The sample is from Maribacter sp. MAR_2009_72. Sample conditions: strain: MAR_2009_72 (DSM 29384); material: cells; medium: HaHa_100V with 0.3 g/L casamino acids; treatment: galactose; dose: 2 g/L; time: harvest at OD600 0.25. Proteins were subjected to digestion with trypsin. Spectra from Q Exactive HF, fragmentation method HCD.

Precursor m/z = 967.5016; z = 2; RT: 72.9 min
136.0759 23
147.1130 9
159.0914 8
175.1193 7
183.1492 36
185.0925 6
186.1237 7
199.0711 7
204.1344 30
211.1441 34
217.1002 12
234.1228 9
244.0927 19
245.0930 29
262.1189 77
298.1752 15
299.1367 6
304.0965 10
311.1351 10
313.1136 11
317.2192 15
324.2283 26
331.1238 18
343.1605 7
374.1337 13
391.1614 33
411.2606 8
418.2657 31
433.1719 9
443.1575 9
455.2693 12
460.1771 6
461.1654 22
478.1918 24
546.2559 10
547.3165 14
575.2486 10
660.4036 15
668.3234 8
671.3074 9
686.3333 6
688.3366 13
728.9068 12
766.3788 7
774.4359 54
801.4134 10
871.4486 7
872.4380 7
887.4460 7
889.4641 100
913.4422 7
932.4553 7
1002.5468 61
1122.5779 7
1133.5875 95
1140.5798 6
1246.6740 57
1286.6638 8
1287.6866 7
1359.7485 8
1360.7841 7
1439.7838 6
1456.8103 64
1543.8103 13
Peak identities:
147.1130	y1 +K
204.1344	y2 +G
317.2192	y3 +L
418.2657	y4 +T
774.4359	y7 +NLE
889.4641	y8 +N(+0.98)
1002.5468	y9 +L
1133.5875	y10 +M
1246.6740	y11 +I
1359.7485	y12 +I
1456.8103	y13 +P
728.9068	y13^2+
262.1189	b2 +FN
391.1614	b3 +E
478.1918	b4 +S
575.2486	b5 +P
688.3366	b6 +I
801.4134	b7 +I
932.4553	b8 +M
186.1237	y2-H2O
871.4486	y8-H2O
872.4380	y8-NH3
1439.7838	y13-NH3
245.0930	b2-NH3
374.1337	b3-NH3
461.1654	b4-NH3
671.3074	b6-NH3
234.1228	a2
183.1492	internal-PI-CO
185.0925	internal-SP
211.1441	internal-PI
244.0927	internal-NE
298.1752	internal-SPI
313.1136	internal-NES-H2O
324.2283	internal-PII
331.1238	internal-NES
343.1605	internal-LN(+0.98)N
411.2606	internal-SPII
455.2693	internal-PIIM
Candidates:
1. FNESPIIMLN(+0.98)NLETLGK (confidence 0.95)
2. FNESPIIMLNN(+0.98)LETLGK (confidence 0.05)
Mods: deamidation on N10
Chemical formula: C86H140N20O28S
Error: +1.0 ppm
Matched intensity: 82%
Precursor neutral mass: 1932.989 Da
Residues the ladder does not order: F1-N2, N11-E13